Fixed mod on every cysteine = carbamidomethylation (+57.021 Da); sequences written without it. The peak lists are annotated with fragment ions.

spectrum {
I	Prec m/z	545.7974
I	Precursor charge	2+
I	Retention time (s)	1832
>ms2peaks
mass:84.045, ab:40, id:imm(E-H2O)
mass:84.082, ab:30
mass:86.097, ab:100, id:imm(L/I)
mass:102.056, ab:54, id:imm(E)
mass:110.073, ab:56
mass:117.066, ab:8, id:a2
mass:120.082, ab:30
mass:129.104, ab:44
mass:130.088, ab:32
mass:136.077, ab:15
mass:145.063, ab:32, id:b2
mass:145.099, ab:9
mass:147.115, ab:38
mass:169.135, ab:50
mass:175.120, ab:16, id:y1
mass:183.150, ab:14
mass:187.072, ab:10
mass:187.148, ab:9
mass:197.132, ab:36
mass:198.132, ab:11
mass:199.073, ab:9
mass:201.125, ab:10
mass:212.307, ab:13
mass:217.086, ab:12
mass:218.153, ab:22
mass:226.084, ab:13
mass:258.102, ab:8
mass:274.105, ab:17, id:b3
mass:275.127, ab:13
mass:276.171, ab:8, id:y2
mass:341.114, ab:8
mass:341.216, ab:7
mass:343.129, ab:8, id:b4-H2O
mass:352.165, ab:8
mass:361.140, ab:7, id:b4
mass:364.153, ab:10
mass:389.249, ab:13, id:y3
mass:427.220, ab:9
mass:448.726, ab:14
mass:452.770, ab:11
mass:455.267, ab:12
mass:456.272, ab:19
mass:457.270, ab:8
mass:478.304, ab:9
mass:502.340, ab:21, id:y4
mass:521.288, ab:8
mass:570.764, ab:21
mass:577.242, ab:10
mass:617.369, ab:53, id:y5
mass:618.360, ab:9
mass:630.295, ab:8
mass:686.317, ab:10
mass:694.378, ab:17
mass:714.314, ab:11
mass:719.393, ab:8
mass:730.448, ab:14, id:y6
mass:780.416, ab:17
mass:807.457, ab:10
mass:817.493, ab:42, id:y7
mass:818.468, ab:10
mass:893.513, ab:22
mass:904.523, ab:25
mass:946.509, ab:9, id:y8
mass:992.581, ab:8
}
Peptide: SGESIDIITR
Reliability: firm
Calculated mass: 1089.5666 Da
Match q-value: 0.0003
Organism: Homo sapiens
Neutral mass: 1089.580 Da

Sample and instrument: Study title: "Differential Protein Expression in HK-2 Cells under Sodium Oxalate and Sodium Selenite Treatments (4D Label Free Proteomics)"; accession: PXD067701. Organism of origin: Homo sapiens. The peptides come from proteins digested with trypsin. These are HCD spectra acquired on Q Exactive.